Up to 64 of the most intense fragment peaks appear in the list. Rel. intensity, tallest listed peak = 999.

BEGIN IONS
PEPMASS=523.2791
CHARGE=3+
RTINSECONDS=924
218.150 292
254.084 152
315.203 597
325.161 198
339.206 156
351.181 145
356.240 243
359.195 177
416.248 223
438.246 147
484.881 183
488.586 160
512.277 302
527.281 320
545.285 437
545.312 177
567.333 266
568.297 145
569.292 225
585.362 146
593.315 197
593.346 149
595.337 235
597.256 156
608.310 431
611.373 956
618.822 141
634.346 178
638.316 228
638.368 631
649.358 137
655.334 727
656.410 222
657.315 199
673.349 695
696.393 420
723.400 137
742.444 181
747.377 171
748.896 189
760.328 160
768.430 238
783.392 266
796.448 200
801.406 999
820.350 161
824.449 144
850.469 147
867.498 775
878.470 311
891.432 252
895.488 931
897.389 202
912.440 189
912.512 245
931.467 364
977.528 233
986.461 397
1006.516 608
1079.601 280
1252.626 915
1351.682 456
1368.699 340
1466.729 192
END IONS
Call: AKRPWQGAQETPAK
Estimated confidence: 99%
Next best: none found
Modifications: none; Mass error: -7.1 ppm; Explained intensity: 46%; Species: Escherichia coli
Fragment ions:
mz,ion
218.150,y2+
315.203,y3+
356.240,b3+
416.248,y4+
512.277,b9++
527.281,y5-H2O+
545.285,y5+
568.297,int RPWQ
655.334,y6-H2O+
673.349,y6+
748.896,y13++
783.392,y8-H2O+
801.406,y8+
824.449,b7+
867.498,a8+
878.470,b8-NH3+
895.488,b8+
912.440,y9-NH3+
1006.516,b9-NH3+
1351.682,y12-NH3+
1368.699,y12+

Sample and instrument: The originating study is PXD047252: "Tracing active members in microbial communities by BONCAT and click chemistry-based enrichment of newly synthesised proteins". Species in the dataset: Saccharomyces cerevisiae and Escherichia coli str. K-12 substr. W3110. Sample conditions: extract: newly synthesised protein eluate (amino acid-blocked streptavidin beads). The peptides come from proteins digested with trypsin. Instrument: Bruker Daltonics timsTOF series.